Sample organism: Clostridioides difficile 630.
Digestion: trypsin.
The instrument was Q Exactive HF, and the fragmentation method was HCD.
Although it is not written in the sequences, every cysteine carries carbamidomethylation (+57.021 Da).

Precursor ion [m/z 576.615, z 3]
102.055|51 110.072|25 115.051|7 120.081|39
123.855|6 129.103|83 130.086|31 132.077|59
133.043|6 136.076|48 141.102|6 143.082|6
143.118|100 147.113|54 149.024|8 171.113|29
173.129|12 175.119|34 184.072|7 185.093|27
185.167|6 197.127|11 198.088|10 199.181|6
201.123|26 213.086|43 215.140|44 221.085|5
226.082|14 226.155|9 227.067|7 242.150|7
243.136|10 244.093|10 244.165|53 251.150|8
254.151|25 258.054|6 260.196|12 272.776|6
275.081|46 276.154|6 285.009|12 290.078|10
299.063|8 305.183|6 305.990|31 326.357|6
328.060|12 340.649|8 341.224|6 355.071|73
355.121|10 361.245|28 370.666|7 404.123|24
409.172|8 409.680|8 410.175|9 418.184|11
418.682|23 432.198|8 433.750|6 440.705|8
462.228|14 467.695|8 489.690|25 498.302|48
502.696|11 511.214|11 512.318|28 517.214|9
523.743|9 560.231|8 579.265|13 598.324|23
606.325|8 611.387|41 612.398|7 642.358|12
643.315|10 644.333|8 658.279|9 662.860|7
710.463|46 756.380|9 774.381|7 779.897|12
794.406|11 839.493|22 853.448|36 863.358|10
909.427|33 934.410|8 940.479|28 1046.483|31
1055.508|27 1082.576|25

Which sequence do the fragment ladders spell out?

The neutral mass calculated from the precursor m/z 576.615 and charge 3+ is 1726.823 Da.

y ions: C-terminus first, starting mass water plus a proton (19.018):
y1 147.113: +128.095 = K
y2 260.196: +113.083 = L/I
y3 361.245: +101.049 = T
y4 498.302: +137.057 = H
y5 611.387: +113.085 = L/I
y6 710.463: +99.076 = V
y7 839.493: +129.030 = E
y9 1082.576: +243.083 = a gap that may be D + Q, or E + N, or G + W (this step gives no order)
What remains between the final y ion and the whole peptide (MH+)? 645.25 = a gap that this step does not resolve

Reading from the N-terminal end, the b series starts at a proton (1.007):
b2 275.081: +274.074 = a gap that may be C(+57.02) + N (this step gives no order)
b3 404.123: +129.042 = E
b4 517.214: +113.091 = L/I

From b 517.214, y 1082.576 and the neutral mass: 129.05 = E

Reading, N- to C-terminus: [274.074]ELE[243.083]EVLHTLK (unresolved stretches are given as masses). L stands for leucine or isoleucine, which have the same mass.

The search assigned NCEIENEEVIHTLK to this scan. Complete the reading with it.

Gap 274.074 -> NC(+57.02) (274.074)
Gap 243.083 -> NE (243.086)
Whole peptide: calculated 1726.820 Da, measured 1726.823.

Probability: 0.99
Peaks accounted for: {"y1": 147.113, "y2": 260.196, "y3": 361.245, "y4": 498.302, "y5": 611.387, "y6": 710.463, "y7": 839.493, "y9": 1082.576, "y10++": 606.325, "y11++": 662.860, "b2": 275.081, "b3": 404.123, "b4": 517.214, "y1-H2O": 129.103, "y1-NH3": 130.086, "b2-NH3": 258.054, "Imm-E": 102.055, "Imm-H": 110.072, "Imm-C(cam)": 133.043}